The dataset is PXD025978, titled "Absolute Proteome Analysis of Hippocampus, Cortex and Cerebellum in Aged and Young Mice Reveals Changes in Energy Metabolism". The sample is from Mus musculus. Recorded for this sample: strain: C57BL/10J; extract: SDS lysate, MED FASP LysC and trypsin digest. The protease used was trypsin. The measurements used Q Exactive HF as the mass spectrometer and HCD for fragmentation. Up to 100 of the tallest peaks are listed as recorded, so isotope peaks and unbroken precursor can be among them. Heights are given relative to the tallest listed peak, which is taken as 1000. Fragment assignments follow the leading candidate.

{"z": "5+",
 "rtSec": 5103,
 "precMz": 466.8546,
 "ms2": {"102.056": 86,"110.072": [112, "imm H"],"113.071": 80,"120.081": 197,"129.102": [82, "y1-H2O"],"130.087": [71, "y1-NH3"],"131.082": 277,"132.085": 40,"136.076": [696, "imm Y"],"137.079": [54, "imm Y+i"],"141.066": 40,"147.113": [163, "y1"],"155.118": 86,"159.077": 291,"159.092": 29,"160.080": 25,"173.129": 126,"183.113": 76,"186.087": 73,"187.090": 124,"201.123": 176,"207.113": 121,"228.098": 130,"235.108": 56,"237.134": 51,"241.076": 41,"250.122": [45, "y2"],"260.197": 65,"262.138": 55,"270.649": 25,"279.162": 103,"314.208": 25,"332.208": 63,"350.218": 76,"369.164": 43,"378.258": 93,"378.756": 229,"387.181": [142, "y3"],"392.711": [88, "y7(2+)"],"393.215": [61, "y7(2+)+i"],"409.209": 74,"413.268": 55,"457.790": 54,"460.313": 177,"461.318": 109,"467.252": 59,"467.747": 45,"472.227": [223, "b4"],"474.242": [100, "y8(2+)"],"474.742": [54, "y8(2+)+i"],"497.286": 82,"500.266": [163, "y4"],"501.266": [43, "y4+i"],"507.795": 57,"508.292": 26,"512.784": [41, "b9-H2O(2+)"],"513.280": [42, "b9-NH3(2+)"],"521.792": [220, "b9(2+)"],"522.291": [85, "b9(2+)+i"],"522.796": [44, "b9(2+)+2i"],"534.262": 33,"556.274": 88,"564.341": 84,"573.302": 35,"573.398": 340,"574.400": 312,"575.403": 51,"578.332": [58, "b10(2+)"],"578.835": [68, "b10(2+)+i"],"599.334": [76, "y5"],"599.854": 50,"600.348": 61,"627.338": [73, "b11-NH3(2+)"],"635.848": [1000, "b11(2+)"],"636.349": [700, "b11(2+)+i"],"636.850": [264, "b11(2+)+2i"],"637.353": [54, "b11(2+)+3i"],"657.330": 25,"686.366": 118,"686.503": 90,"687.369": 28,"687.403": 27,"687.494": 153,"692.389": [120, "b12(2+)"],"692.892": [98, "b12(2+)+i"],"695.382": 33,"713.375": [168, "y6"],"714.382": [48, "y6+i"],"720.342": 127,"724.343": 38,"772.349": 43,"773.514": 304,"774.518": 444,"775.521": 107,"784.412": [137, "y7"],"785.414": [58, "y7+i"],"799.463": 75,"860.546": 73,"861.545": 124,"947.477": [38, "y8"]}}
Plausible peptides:
1. SRNNILRTSLDLYANVIHCK [99%]
Modifications: none
Chemical formula: C100H168N32O30S
Error: +1.8 ppm
Bond coverage: 12 of 19
Source protein: Isocitrate dehydrogenase [NAD] subunit gamma 1, mitochondrial (Idh3g, P70404)
Position in protein: 130-149
Observed mass: 2329.237 Da
Order taken from the database: S1-N4, I5-S9
Looks chimeric with: HVLFEDTFFDK (3+, m/z 466.56): b2 237.134, y2 262.138, b3 350.218, y3 409.209, b4 497.286, y4 556.274, y6 772.349